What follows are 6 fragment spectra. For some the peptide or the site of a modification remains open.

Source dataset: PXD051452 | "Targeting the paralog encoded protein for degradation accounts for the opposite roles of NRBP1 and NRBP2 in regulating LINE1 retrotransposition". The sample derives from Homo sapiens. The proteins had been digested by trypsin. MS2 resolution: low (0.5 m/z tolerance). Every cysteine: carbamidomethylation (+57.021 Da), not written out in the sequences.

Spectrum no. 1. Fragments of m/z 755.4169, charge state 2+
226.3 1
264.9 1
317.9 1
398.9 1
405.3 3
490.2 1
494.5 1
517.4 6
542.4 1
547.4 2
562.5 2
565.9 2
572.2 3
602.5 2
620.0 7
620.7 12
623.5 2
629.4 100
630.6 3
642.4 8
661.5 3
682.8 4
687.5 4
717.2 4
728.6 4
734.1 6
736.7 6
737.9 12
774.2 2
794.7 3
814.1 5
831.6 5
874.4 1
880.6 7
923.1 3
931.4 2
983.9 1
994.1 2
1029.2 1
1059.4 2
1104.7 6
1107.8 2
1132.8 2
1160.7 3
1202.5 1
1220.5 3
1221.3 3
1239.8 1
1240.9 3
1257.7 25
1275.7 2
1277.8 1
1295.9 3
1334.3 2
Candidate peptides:
- (+26.02)-LLPDTINSINLDR (very likely, 85%)
Annotation: {"y4": 517.4, "y7": 831.6, "y10": 1160.7, "y11": 1257.7, "y11²⁺": 629.4, "b8": 880.6, "b10": 1107.8, "y11-NH3": 1240.9, "y11-H2O²⁺": 620.7, "b6-H2O": 661.5}

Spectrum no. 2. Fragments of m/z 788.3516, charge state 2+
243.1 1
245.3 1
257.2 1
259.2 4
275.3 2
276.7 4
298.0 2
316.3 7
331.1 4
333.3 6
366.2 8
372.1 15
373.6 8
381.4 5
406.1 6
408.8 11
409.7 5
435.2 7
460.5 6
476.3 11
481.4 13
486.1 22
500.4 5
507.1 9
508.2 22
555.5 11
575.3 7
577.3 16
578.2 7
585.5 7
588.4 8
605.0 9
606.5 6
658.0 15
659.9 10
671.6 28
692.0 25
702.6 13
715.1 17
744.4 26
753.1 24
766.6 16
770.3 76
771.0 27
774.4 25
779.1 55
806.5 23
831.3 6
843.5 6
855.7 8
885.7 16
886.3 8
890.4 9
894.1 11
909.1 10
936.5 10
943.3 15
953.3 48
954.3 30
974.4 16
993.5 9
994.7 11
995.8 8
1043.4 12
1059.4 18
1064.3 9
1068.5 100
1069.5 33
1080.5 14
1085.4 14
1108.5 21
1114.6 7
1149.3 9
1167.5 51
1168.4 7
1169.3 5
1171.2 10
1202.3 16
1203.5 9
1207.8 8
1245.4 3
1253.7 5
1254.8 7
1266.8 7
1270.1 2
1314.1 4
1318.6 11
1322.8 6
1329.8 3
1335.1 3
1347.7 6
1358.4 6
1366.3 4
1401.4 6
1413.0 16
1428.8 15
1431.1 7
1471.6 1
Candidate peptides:
- GFGFVDFNSEE(+14.02)DAK (toss-up, 50%)
- GFGFVDFNSE(+14.02)EDAK (toss-up, 40%)
Annotation, taking the likeliest candidate: {"y3": 333.3, "y4": 476.3, "y7": 806.5, "y8": 953.3, "y9": 1068.5, "y10": 1167.5, "y11²⁺": 658.0, "b5": 508.2, "b7": 770.3, "b12": 1358.4, "y10-H2O": 1149.3, "y5 or b6-H2O": 605.0, "prec-H2O²⁺": 779.1, "y9 M+1": 1069.5, "y10 M+1": 1168.4}

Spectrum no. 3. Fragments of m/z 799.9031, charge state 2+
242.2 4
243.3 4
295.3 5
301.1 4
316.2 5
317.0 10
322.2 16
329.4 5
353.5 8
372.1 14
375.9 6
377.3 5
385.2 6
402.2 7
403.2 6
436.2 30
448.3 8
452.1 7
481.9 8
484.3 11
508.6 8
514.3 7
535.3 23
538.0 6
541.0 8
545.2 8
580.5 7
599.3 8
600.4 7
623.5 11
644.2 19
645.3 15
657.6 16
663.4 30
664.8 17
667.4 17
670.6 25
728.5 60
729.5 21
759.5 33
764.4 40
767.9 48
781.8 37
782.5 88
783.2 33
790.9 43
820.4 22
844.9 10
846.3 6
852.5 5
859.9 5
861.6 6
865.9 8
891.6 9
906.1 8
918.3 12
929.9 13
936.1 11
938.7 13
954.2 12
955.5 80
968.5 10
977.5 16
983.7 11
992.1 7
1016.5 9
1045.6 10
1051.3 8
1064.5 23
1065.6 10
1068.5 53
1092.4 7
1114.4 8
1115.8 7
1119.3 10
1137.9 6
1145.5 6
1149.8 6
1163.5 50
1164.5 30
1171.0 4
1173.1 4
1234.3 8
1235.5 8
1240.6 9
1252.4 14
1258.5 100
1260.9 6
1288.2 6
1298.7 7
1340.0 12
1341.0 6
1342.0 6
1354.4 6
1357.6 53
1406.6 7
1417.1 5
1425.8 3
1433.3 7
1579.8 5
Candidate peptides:
- IQVW(+3.99)LYEQVNM(+15.99)R (very likely, 90%)
Annotation: {"y2": 322.2, "y3": 436.2, "y4": 535.3, "y5": 663.4, "y7": 955.5, "y8": 1068.5, "y9": 1258.5, "y10": 1357.6, "b2": 242.2, "b5": 644.2, "b8": 1064.5, "b9": 1163.5, "y9-H2O": 1240.6, "b4-NH3": 514.3, "b9-H2O": 1145.5, "b11-H2O": 1406.6, "prec-H2O²⁺": 790.9, "b8 M+1": 1065.6, "b9 M+1": 1164.5}

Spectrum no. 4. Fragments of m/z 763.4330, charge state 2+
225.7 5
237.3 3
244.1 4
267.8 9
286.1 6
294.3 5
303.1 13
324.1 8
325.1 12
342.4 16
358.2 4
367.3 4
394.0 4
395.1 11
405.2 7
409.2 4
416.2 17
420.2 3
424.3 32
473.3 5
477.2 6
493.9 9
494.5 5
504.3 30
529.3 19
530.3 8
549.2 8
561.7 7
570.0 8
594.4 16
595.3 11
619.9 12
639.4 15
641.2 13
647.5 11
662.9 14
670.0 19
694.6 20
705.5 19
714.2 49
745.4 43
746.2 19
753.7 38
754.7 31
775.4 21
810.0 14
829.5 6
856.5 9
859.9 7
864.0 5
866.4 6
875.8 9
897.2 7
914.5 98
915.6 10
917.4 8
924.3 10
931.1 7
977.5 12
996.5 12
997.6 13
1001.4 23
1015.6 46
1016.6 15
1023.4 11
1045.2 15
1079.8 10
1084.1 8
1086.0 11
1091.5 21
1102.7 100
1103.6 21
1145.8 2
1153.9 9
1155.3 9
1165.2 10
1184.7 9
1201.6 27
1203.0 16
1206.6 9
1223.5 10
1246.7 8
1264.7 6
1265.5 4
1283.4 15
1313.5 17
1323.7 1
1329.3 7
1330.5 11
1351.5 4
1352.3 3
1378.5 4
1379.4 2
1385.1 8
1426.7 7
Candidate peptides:
- VPQVSTPTLVE(+14.02)VSR (very likely, 85%)
Annotation: {"y4": 504.3, "y7²⁺": 409.2, "y8": 914.5, "y9": 1015.6, "y10": 1102.7, "y11": 1201.6, "y13": 1426.7, "y13²⁺": 714.2, "b3": 325.1, "b4": 424.3, "b12": 1264.7, "y2-H2O": 244.1, "y9-H2O": 997.6, "y11-NH3": 1184.7, "b6-H2O": 594.4, "b12-H2O": 1246.7, "a13": 1323.7, "y8 M+1": 915.6, "y9 M+1": 1016.6, "y10 M+1": 1103.6, "b12 M+1": 1265.5}

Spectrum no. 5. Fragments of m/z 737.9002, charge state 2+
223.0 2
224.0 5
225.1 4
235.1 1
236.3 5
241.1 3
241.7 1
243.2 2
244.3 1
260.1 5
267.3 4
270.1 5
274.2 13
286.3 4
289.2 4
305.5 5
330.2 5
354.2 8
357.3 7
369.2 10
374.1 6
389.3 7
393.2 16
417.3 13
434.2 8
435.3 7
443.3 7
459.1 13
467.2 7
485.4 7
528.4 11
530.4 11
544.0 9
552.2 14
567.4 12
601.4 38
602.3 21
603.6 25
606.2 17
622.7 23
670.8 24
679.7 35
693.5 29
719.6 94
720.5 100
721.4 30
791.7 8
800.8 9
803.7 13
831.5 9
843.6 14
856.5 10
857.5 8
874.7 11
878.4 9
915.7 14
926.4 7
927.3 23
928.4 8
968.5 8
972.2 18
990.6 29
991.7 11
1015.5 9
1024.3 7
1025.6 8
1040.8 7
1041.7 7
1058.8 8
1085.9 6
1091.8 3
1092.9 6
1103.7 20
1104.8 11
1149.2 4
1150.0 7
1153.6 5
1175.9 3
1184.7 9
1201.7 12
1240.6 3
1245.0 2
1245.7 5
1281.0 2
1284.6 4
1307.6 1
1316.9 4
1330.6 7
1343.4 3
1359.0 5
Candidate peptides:
- GNSIIM(+15.99)LEALE(+14.02)RV (very likely, 90%)
Annotation: {"y2": 274.2, "y3": 417.3, "y4": 530.4, "y5": 601.4, "y7": 843.6, "y8": 990.6, "y9": 1103.7, "b5": 485.4, "b11": 1201.7, "b12²⁺": 679.7, "b3-H2O": 241.1, "b4-H2O": 354.2, "b8-H2O": 856.5, "b10-H2O": 1040.8, "b10-NH3": 1041.7, "b11-NH3": 1184.7, "y8 M+1": 991.7, "y9 M+1": 1104.8}

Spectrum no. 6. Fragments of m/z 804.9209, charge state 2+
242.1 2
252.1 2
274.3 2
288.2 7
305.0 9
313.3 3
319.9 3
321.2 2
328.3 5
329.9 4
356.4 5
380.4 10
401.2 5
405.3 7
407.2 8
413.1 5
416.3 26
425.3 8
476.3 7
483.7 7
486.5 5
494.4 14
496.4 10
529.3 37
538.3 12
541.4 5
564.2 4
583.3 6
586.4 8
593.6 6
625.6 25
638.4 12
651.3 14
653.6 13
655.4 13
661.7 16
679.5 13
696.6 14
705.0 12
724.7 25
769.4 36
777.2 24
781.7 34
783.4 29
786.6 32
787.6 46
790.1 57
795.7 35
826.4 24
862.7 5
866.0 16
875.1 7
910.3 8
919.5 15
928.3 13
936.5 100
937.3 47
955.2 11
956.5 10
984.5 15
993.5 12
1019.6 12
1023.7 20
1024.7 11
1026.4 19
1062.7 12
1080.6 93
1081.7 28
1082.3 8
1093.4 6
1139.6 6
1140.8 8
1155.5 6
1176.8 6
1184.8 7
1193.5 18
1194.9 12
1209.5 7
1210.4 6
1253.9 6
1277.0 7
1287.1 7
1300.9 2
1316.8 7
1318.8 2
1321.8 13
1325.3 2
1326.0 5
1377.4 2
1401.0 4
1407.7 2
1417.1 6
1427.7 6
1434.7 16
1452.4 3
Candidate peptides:
- (+26.02)-SSSQLGSPDVSHLIR (very likely, 85%)
Annotation: {"y3": 401.2, "y4": 538.3, "y5": 625.6, "y6": 724.7, "y8": 936.5, "y9": 1023.7, "y10": 1080.6, "y11": 1193.5, "y13²⁺": 705.0, "b4": 416.3, "b5": 529.3, "b6": 586.4, "b10": 984.5, "b14": 1434.7, "y8-NH3": 919.5, "y11-NH3": 1176.8, "b7-H2O": 655.4, "a10": 956.5, "y12²⁺ or b13²⁺": 661.7, "y12 or b13": 1321.8, "prec-H2O²⁺": 795.7, "y9 M+1": 1024.7, "y10 M+1": 1081.7}